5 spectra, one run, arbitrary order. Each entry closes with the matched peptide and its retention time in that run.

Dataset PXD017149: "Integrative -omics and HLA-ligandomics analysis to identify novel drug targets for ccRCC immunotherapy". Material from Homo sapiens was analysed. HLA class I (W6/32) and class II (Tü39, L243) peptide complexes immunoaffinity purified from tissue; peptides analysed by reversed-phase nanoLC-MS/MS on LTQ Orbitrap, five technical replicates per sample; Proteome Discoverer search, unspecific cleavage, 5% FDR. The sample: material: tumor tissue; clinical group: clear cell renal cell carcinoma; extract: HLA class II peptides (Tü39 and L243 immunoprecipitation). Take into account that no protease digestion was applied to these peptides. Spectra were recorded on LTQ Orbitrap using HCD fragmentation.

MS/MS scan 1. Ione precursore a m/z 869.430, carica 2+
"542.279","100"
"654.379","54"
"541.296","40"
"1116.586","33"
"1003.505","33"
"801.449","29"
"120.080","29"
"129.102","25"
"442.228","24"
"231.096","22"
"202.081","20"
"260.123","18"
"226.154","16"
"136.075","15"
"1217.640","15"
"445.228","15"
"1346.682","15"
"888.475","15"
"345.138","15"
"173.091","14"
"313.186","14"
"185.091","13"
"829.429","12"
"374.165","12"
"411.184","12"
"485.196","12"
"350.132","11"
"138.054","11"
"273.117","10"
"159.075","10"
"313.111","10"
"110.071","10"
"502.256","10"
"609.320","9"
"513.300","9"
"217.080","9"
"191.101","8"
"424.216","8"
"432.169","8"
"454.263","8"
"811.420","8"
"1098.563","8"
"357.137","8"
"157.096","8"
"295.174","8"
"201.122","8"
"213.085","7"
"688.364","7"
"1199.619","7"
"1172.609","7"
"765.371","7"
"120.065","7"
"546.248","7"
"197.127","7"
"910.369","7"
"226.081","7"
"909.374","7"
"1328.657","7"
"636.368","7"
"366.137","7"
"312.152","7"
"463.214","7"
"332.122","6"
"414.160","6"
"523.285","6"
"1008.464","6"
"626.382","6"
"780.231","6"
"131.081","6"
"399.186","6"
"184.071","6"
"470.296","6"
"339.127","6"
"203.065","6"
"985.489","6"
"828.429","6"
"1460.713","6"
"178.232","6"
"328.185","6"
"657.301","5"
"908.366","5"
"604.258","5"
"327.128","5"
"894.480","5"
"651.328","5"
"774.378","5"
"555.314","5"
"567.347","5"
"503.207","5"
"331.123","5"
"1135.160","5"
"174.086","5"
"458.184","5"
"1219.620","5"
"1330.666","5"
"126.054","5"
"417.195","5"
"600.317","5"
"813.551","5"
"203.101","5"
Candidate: SPKEVIFSDITENSAT
Confidence: 99%
Next best: none found
Fragment annotation: 654.379 is b6 | 541.296 is b5 | 1116.586 is b10 | 1003.505 is b9 | 801.449 is b7 | 120.080 is immonium F | 442.228 is b4 | 231.096 is int TE | 202.081 is int NS | 260.123 is y3-H2O | 226.154 is int PK | 1217.640 is b11 | 1346.682 is b12 | 888.475 is b8 | 345.138 is int TEN | 173.091 is y2-H2O | 313.186 is b3 | 185.091 is b2 | 374.165 is y4-H2O | 350.132 is int FSD | 273.117 is int NSA | 159.075 is int SA | 313.111 is int ENS-H2O | 502.256 is b9 2+ | 609.320 is b11 2+ | 513.300 is a5 | 191.101 is y2 | 424.216 is b4-H2O | 432.169 is int TENS | 454.263 is int PKEV | 157.096 is a2 | 295.174 is b3-H2O | 213.085 is int TE-H2O | 1199.619 is b11-H2O | 765.371 is b14-H2O 2+ | 120.065 is y1 | 1328.657 is b12-H2O | 636.368 is b6-H2O | 463.214 is int IFSD | 332.122 is int FSD-H2O | 523.285 is b5-H2O | 626.382 is a6 | 131.081 is int SA-CO | 184.071 is int NS-H2O | 470.296 is int KEVI | 203.065 is int SD | 985.489 is b9-H2O | 1460.713 is b13 | 604.258 is y6-H2O | 327.128 is int TEN-H2O | 774.378 is b14 2+ | 567.347 is int PKEVI | 503.207 is y5-H2O | 331.123 is int ENS | 174.086 is int NS-CO | 417.195 is int SDIT | 600.317 is b11-H2O 2+ | 203.101 is int TE-CO
Retention time: 63.6 min

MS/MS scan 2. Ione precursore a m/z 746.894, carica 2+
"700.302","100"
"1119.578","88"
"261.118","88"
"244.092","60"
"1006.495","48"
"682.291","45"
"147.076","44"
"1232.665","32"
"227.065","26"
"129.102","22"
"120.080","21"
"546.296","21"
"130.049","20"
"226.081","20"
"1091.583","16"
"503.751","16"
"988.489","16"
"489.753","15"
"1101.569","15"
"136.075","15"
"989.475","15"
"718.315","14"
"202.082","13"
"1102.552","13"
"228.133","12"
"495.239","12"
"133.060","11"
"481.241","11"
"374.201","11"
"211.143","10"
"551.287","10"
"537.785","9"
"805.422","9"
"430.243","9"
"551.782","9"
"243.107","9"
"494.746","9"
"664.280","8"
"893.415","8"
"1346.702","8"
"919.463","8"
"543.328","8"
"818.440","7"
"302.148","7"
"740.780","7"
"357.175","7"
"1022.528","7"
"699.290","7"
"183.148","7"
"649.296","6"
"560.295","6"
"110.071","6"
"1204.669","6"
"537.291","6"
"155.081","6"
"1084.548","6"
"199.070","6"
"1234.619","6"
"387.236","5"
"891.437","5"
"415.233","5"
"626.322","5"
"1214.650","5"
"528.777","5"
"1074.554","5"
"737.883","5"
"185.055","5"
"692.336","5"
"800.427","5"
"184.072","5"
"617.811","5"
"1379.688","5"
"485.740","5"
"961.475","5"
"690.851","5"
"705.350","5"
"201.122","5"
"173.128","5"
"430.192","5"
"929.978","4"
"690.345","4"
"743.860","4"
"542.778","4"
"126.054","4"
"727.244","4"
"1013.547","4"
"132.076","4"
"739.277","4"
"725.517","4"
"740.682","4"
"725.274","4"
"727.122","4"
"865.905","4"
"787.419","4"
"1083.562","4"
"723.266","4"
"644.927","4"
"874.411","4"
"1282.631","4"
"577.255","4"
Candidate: IPGFKFDNSLINQ
Confidence: 99%
Next best: none found
Fragment annotation: 1119.578 is b10 | 261.118 is y2 | 244.092 is y2-NH3 | 1006.495 is b9 | 147.076 is y1 | 1232.665 is b11 | 120.080 is immonium F | 130.049 is y1-NH3 | 1091.583 is a10 | 503.751 is b9 2+ | 988.489 is b9-H2O | 1101.569 is b10-H2O | 989.475 is b9-NH3 | 202.082 is int NS | 1102.552 is b10-NH3 | 228.133 is int IN | 495.239 is b9-NH3 2+ | 374.201 is y3 | 211.143 is b2 | 551.287 is b10-H2O 2+ | 805.422 is b7 | 430.243 is int PGFK | 551.782 is b10-NH3 2+ | 243.107 is y2-H2O | 494.746 is b9-H2O 2+ | 1346.702 is b12 | 919.463 is b8 | 543.328 is b5 | 302.148 is int PGF | 357.175 is y3-NH3 | 183.148 is a2 | 560.295 is b10 2+ | 1204.669 is a11 | 155.081 is int PG | 387.236 is a4 | 415.233 is b4 | 1214.650 is b11-H2O | 737.883 is prec-H2O 2+ | 692.336 is int PGFKFD | 184.072 is int NS-H2O | 1379.688 is y12 | 690.851 is y12 2+ isotope | 201.122 is int SL | 173.128 is int SL-CO | 430.192 is int DNSL | 690.345 is y12 2+ | 1282.631 is y11
Retention time: 74.5 min

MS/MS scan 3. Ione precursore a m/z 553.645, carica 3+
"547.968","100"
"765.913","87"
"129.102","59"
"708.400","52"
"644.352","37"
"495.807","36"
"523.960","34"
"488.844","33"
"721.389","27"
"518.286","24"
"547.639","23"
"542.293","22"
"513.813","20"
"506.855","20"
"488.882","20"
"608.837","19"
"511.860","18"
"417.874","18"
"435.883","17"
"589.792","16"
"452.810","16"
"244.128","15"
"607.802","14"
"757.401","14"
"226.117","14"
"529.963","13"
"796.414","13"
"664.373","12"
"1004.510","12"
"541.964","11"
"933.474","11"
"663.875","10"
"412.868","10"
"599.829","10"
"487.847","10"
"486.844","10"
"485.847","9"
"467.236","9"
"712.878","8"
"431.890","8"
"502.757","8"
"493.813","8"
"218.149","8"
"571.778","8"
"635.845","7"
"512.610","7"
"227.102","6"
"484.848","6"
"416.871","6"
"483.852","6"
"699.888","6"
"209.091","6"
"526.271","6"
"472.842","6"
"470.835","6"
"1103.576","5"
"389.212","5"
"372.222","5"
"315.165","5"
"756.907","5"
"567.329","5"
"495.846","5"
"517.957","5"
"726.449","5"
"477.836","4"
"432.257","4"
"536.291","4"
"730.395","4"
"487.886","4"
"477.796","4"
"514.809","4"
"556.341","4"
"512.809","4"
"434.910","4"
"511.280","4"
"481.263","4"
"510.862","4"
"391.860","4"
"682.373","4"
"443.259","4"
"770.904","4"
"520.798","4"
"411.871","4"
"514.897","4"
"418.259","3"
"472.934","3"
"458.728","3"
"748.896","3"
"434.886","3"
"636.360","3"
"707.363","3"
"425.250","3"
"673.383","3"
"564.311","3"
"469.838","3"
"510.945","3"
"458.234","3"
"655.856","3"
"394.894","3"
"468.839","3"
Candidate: KDKAIVAHNRHGNKA
Confidence: 99%
Next best: none found
Fragment annotation: 547.968 is prec-NH3 3+ | 765.913 is y14 2+ | 708.400 is y13 2+ | 644.352 is y12 2+ | 721.389 is b13 2+ | 547.639 is prec-H2O 3+ | 608.837 is y11 2+ | 244.128 is b2 | 757.401 is y14-NH3 2+ | 226.117 is b2-H2O | 796.414 is y7 | 664.373 is b12 2+ | 1004.510 is y9 | 933.474 is y8 | 467.236 is y8 2+ | 712.878 is b13-NH3 2+ | 502.757 is y9 2+ | 218.149 is y2 | 635.845 is y12-NH3 2+ | 227.102 is b2-NH3 | 699.888 is y13-NH3 2+ | 526.271 is y5 | 1103.576 is y10 | 389.212 is y4 | 372.222 is b3 | 315.165 is y3-NH3 | 756.907 is y14-H2O 2+ | 567.329 is b10 2+ | 726.449 is b7 | 432.257 is b8 2+ | 556.341 is b5 | 511.280 is y14 3+ isotope | 682.373 is y6 | 443.259 is b4 | 458.728 is y8-NH3 2+ | 425.250 is b4-H2O | 510.945 is y14 3+ | 655.856 is b12-NH3 2+
Retention time: 16.0 min

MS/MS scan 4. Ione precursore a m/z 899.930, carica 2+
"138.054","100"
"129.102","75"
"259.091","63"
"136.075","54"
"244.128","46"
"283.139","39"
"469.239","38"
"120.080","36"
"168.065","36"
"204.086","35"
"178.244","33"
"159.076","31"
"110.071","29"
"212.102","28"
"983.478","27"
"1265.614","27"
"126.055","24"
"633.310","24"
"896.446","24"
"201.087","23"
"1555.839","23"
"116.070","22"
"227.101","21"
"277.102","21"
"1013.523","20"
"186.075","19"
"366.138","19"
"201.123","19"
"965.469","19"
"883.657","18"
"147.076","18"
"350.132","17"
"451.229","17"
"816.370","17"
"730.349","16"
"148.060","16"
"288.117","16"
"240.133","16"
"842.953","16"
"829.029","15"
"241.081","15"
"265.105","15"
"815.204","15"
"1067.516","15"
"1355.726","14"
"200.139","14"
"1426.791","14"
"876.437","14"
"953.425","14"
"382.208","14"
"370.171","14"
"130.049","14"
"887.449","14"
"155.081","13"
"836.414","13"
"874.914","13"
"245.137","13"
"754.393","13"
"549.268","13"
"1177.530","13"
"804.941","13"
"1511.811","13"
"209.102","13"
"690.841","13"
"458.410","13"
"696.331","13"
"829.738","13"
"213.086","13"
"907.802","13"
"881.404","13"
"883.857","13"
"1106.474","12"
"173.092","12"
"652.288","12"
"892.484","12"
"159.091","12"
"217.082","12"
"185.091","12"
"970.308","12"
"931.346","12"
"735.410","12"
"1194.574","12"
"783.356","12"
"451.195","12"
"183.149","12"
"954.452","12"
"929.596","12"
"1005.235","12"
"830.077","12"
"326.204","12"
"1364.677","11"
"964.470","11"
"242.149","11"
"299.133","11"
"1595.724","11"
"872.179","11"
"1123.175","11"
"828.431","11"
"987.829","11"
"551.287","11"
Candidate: AKYADFSISPNAVSAEE
Confidence: 99%
Next best: none found
Fragment annotation: 259.091 is y2-H2O | 136.075 is immonium Y | 283.139 is int PNA | 469.239 is int PNAVS | 120.080 is immonium F | 983.478 is b9 | 1265.614 is b12 | 633.310 is b12 2+ | 896.446 is b8 | 277.102 is y2 | 965.469 is b9-H2O | 350.132 is int YAD | 816.370 is y8 | 148.060 is y1 | 288.117 is int SAE | 200.139 is b2 | 382.208 is int PNAV | 370.171 is int SPNA | 130.049 is y1-H2O | 549.268 is b5 | 696.331 is b6 | 1194.574 is b11 | 1364.677 is b13 | 299.133 is int SPN
Retention time: 63.9 min

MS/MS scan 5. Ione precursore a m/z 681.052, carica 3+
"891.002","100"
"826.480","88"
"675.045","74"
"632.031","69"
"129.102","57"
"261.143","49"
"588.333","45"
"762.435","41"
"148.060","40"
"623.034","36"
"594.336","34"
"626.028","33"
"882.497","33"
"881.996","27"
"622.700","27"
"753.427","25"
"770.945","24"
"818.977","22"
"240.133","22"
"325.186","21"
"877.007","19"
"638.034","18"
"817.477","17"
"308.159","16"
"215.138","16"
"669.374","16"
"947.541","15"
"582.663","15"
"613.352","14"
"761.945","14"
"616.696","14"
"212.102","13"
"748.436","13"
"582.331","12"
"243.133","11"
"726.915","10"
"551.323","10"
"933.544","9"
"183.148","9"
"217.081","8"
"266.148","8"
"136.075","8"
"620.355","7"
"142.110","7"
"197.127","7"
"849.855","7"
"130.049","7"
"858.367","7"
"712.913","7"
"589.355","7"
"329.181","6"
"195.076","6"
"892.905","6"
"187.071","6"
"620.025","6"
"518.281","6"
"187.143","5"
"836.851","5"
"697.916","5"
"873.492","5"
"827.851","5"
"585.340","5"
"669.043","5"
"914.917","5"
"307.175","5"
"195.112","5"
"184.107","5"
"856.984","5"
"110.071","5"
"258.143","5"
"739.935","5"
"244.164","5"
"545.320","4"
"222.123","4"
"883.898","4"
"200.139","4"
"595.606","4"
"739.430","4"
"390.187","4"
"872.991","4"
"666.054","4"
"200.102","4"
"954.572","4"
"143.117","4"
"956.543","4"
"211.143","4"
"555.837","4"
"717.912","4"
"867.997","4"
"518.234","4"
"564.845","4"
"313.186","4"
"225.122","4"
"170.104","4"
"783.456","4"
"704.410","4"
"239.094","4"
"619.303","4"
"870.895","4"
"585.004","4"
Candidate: EKAVLRKERDNLAKELE
Confidence: 99%
Next best: none found
Fragment annotation: 891.002 is b15 2+ | 826.480 is b14 2+ | 675.045 is prec-H2O 3+ | 261.143 is y2 | 762.435 is b13 2+ | 148.060 is y1 | 882.497 is b15-NH3 2+ | 881.996 is b15-H2O 2+ | 753.427 is b13-H2O 2+ | 240.133 is b2-H2O | 638.034 is y16 3+ | 817.477 is b14-H2O 2+ | 947.541 is b16 2+ | 613.352 is b10 2+ | 243.133 is y2-H2O | 726.915 is b12 2+ | 130.049 is y1-H2O | 329.181 is b3 | 518.281 is y4 | 856.984 is y14 2+ | 258.143 is b2 | 200.139 is int KA | 390.187 is y3 | 954.572 is b8 | 956.543 is y16 2+ | 555.837 is b9 2+ | 717.912 is b12-H2O 2+
Retention time: 39.8 min